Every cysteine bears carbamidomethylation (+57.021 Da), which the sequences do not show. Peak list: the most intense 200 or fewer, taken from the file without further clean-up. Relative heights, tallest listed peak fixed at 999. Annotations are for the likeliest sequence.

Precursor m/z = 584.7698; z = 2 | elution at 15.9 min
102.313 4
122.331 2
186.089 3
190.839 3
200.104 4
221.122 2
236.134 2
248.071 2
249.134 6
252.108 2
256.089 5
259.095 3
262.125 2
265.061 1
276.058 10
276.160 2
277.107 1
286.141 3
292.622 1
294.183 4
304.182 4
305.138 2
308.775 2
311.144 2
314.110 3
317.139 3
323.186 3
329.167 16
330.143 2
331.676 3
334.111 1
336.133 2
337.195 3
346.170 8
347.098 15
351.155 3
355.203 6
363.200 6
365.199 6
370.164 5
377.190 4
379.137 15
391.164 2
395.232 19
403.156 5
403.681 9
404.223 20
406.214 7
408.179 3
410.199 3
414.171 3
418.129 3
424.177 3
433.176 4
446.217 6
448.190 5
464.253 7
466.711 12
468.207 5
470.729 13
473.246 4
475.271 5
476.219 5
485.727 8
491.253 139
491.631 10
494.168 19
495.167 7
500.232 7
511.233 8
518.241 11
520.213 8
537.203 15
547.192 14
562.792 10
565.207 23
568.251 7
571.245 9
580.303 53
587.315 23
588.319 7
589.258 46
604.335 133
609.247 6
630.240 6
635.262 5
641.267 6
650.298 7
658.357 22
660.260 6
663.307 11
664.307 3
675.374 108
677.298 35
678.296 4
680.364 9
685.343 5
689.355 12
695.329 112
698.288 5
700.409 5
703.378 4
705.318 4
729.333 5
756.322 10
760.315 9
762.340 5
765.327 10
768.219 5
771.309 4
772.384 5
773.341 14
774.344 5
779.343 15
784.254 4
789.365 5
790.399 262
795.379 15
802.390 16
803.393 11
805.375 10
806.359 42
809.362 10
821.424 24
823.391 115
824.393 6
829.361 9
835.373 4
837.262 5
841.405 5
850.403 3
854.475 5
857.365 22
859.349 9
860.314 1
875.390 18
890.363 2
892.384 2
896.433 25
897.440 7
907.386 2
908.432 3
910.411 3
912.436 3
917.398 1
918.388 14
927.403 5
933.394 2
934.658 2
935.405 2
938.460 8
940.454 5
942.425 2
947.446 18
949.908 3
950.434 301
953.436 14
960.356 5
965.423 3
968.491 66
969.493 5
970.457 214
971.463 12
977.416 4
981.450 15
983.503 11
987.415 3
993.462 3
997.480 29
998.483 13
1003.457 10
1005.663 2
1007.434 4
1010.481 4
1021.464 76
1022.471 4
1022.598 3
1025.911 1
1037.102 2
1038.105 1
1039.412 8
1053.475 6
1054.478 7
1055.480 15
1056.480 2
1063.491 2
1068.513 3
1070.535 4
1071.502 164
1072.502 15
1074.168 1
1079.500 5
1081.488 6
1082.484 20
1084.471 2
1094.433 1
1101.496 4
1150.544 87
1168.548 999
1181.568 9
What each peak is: y3 +TQR at 404.223, y4 +S at 491.253, y5 +L at 604.335, y6 +A at 675.374, y7 +D at 790.399, y8 +C at 950.434, y9 +A at 1021.464, y9++ at 511.233, b3 +FAC at 379.137, b4 +D at 494.168, b5 +A at 565.207, b7 +LS at 765.327, y4-H2O at 473.246, y5-NH3 at 587.315, y6-NH3 at 658.357, y7-H2O at 772.384, y8-NH3 at 933.394, y8-H2O++ at 466.711, y9-H2O at 1003.457, b5-H2O at 547.192, ACD internal at 347.098, b4 M+1 at 495.167, y5-NH3 M+1 at 588.319, y9 M+1 at 1022.471
Leading candidate: FACDALSTQR (prob. 0.99)
Modified residues: only the fixed ones; Elemental formula: C48H77N15O17S; Calculated mass: 1167.5343 Da; Intensity explained: 29%; Bonds covered: 7 of 9; Residues the ladder does not order: T8-R10

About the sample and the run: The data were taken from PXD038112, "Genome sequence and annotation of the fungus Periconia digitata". The sample was prepared from Periconia digitata. Conditions of this sample: strain: Y3 (CNCM I-4278); material: mycelium. Peptides were produced with trypsin as the protease. Data acquired on timsTOF Pro.